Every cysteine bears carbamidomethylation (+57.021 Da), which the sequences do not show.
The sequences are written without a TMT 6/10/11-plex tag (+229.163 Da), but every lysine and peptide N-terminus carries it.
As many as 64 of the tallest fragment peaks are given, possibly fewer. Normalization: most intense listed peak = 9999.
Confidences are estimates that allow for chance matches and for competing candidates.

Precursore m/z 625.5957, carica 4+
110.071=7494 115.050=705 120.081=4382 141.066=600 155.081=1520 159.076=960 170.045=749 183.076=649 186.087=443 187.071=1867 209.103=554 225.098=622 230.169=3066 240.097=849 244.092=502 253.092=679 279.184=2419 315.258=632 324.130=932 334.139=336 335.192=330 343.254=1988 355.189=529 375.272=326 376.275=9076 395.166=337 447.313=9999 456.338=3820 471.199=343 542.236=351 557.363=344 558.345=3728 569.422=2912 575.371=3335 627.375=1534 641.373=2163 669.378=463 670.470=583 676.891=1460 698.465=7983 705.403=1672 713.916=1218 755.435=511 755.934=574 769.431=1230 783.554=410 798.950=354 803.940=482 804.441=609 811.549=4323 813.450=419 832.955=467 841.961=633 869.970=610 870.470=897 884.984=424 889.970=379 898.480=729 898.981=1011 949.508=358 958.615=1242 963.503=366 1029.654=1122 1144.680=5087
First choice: LLIEIFADHAGQSGGGEQAK
Confidence: 0.99
Could also be: none close
Formula: C105[13C]8H181N27[15N]2O34
Bond coverage: 17 of 19
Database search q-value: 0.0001
Matched peaks: y2 = 447.313; y1 = 376.275; b4 = 698.465; immonium H = 110.071; b8 = 1144.680; immonium F = 120.081; b5 = 811.549; b2 = 456.338; y3-NH3 = 558.345; y3 = 575.371; cleaved tag = 230.169; b3 = 569.422; b9++ = 641.373; b1 = 343.254; internal AD = 187.071; b11++ = 705.403; b10++ = 676.891; b6 = 958.615; b12++ = 769.431; b7 = 1029.654; b16++ isotope = 898.981; internal AD-CO = 159.076; internal ADH = 324.130; b15++ isotope = 870.470; b16++ = 898.480; internal GG = 115.050; internal DH = 253.092; a1 = 315.258; internal DH-CO = 225.098; b15++ = 869.970; b13-NH3++ = 804.441; a4 = 670.470; internal HA = 209.103; internal GGE = 244.092; b13-H2O++ = 803.940; internal GQ = 186.087; a5 = 783.554; b16-NH3++ = 889.970; y3-H2O = 557.363; internal FADH = 471.199; internal ADHA = 395.166; internal FAD = 334.139

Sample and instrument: The biological material was derived from Drosophila melanogaster. The study asks how the Cul4-DDB1 substrate receptor BRWD3 controls H3K4 methylation in Drosophila. Anti-HA immunoprecipitates from embryos expressing BRWD3-HA and from Oregon-R control embryos (three biological replicates each) were TMT-labelled, pooled and analysed together to find BRWD3 interactors. The sample: material: embryos; time: 18-24 h after egg laying; extract: anti-HA immunoprecipitation; mixed conditions: BRWD3-HA IP and Oregon-R control IP, 3 replicates each. Digestion enzyme: trypsin. Mass spectrometer: Orbitrap Fusion. Fragmentation method: HCD.